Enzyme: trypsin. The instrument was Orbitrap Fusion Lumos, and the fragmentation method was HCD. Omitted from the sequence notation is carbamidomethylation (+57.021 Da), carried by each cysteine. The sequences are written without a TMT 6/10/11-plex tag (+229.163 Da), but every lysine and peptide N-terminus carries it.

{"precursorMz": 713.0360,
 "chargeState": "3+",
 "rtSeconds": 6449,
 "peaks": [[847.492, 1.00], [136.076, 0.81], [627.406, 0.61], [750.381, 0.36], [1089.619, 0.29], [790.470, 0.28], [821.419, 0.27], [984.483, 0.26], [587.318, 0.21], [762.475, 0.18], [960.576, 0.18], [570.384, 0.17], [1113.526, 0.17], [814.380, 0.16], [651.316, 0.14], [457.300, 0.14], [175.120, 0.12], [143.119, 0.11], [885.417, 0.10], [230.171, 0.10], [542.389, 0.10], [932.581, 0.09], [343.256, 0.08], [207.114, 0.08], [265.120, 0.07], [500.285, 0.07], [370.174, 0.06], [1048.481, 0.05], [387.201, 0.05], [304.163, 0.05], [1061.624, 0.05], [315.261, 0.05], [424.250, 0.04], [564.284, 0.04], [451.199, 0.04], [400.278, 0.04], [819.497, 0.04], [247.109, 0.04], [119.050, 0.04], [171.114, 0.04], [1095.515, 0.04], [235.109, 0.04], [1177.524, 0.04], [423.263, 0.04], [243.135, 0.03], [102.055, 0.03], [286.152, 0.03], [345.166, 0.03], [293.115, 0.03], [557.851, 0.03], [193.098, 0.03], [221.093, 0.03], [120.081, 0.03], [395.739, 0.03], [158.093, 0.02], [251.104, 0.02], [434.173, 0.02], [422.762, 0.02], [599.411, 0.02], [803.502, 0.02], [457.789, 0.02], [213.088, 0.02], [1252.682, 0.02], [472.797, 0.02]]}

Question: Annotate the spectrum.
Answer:
imm. E	102.06
imm. Y	136.08
internal-GL-28	143.12
y1-17	158.09
internal-GL	171.11
y1	175.12
internal-GY-28	193.10
internal-YA-28	207.11
internal-GY	221.09
cleaved tag	230.17
internal-YA	235.11
internal-IE	243.14
internal-YS	251.10
internal-EY-28	265.12
y2-18	286.15
internal-EY	293.12
y2	304.16
a1	315.26
b1	343.26
y3-64	387.20
b2	400.28
y3-17	434.17
y3	451.20
b3	457.30
y4-64	500.29
a4	542.39
y4	564.28
b4	570.38
y5-64	587.32
a5	599.41
b5	627.41
y5	651.32
y6-64	750.38
a6	762.48
b6	790.47
y6	814.38
a7	819.50
y7-64	821.42
b7	847.49
y7	885.42
a8	932.58
b8	960.58
y8-64	984.48
y8	1048.48
a9	1061.62
b9	1089.62
y9-64	1113.53
y9	1177.52
b10	1252.68

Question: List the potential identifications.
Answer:
1. IGGLGYGIEYAYSIM(ox)ER: confident, 99%

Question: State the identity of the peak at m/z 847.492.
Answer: The ion at m/z 847.492 is b7, corresponding to the first 7 residues (IGGLGYG), charge 1+.

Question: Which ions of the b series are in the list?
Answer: b1, b2, b3, b4, b5, b6, b7, b8, b9 and b10.

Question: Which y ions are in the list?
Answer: y1, y2, y3, y4, y5, y6, y7, y8 and y9.

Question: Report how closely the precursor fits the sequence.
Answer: The expected m/z is 713.0328, making the error +4.6 ppm.